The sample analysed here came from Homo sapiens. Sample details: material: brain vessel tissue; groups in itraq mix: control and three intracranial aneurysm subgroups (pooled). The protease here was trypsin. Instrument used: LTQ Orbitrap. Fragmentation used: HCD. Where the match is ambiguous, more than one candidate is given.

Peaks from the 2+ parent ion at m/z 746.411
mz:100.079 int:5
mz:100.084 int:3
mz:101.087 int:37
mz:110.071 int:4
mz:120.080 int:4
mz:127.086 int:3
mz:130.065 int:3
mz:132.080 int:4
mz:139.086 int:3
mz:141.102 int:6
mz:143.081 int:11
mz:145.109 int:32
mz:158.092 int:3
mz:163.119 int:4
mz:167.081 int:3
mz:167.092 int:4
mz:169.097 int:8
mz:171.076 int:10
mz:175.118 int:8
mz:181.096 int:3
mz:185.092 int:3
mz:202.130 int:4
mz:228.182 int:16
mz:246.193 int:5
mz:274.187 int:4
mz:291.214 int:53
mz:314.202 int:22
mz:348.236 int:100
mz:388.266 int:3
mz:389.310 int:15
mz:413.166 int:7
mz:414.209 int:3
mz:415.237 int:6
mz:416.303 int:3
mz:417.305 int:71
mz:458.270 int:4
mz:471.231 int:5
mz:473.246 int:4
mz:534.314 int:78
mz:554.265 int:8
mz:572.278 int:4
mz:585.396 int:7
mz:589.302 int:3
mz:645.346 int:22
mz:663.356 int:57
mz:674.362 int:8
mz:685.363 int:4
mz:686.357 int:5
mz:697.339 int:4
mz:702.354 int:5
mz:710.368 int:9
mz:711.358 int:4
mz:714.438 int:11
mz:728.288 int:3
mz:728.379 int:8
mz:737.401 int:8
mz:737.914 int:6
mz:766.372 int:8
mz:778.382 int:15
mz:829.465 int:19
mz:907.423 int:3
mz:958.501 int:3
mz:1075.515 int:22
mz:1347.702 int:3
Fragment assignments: PA-CO internal at 141.10; intact tag at 145.11; PA internal at 169.10; y1-NH3 at 274.19; y1 at 291.21; y2 at 348.24; a1 at 389.31; PAED internal at 413.17; b5^2+ at 415.24; b1 at 417.31; y3 at 534.31; b3 at 585.40; y4-H2O at 645.35; y4 at 663.36; b4 at 714.44; PAEDEW internal at 728.29; parent-H2O^2+ at 737.40; y5 at 778.38; b5 at 829.47; y6 at 907.42; b6 at 958.50; y8 at 1075.52
Interpretation: [iTRAQ4plex]-K[iTRAQ4plex]PAEDEWGK[iTRAQ4plex] (99%)
Modifications: an iTRAQ 4-plex tag on the N-terminus, an iTRAQ 4-plex tag on K1 and an iTRAQ 4-plex tag on K9; Chemical formula: C59[13C]9H106N15[15N]3O19; Monoisotopic mass: 1490.8095 Da; Matched intensity: 68%; Cleavages seen: 7 of 8; Protein: Ferritin light chain (FTL, P02792); Position in protein: 84-92; Observed mass: 1490.807 Da